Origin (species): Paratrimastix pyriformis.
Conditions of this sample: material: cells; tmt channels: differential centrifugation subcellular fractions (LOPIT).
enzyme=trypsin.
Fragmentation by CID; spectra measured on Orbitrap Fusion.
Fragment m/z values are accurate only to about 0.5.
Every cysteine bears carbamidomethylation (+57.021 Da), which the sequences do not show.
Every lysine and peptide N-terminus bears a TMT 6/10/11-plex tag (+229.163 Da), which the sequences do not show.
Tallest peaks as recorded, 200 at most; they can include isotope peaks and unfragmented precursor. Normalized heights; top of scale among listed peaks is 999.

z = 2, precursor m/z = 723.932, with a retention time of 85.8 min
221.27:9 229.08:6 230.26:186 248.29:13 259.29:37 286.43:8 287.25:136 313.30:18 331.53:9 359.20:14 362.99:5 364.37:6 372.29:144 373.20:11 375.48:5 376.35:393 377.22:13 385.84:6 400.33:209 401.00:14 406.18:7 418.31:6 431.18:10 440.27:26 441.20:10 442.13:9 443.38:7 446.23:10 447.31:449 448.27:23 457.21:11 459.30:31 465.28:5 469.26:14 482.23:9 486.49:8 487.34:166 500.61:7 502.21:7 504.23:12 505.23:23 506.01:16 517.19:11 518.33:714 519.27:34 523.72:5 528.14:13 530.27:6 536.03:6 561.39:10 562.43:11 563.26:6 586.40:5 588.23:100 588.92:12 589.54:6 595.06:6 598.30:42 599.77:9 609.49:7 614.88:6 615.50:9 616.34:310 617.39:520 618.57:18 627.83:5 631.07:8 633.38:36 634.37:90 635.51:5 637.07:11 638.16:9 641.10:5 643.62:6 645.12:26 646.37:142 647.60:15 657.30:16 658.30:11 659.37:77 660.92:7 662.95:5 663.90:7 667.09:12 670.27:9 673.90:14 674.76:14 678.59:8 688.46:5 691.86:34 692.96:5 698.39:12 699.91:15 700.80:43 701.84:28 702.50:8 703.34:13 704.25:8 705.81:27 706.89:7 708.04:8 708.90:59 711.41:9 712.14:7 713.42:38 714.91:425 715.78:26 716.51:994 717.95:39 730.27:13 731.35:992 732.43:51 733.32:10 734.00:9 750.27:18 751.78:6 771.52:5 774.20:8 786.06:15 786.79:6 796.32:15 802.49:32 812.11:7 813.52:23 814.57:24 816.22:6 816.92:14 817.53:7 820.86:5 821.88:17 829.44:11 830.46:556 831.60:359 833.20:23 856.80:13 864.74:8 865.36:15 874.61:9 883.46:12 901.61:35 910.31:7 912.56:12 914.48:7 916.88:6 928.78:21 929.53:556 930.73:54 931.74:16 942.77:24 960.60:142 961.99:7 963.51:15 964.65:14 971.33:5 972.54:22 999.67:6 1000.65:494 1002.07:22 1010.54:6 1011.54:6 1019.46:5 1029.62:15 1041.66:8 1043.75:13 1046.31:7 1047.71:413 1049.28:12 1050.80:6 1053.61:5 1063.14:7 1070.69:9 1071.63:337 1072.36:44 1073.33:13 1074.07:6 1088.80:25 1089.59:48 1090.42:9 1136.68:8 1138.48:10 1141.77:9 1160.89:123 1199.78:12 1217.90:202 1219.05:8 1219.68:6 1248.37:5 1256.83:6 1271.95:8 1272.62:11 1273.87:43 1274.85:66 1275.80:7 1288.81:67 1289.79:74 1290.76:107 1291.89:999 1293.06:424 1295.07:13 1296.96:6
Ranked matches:
1) GLSEDVVAAK: very high
Explained intensity: 66%
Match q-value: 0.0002
Protein: Small nuclear ribonucleoprotein component (PAPYR_3939, A0ABQ8UKZ9)
Location: 965-974
Species: Paratrimastix pyriformis
Order not shown by the fragments: none
Interpreted peaks:
m/z 376.35: y1+
m/z 447.31: y2+
m/z 518.33: y3+
m/z 617.39: y4+
m/z 716.51: y5+
m/z 831.60: y6+
m/z 960.60: y7+
m/z 1047.71: y8+
m/z 1160.89: y9+
m/z 287.25: b1+
m/z 400.33: b2+
m/z 487.34: b3+
m/z 616.34: b4+
m/z 731.35: b5+
m/z 830.46: b6+
m/z 929.53: b7+
m/z 1000.65: b8+
m/z 1071.63: b9+
m/z 813.52: y6-H2O+
m/z 814.57: y6-NH3+
m/z 598.30: b4-H2O+
m/z 713.42: b5-H2O+
m/z 259.29: a1+
m/z 372.29: a2+
m/z 459.30: a3+
m/z 802.49: a6+
m/z 901.61: a7+
m/z 714.91: p-H2O++
m/z 377.22: y1+ M+1
m/z 448.27: y2+ M+1
m/z 519.27: y3+ M+1
m/z 618.57: y4+ M+1
m/z 732.43: b5+ M+1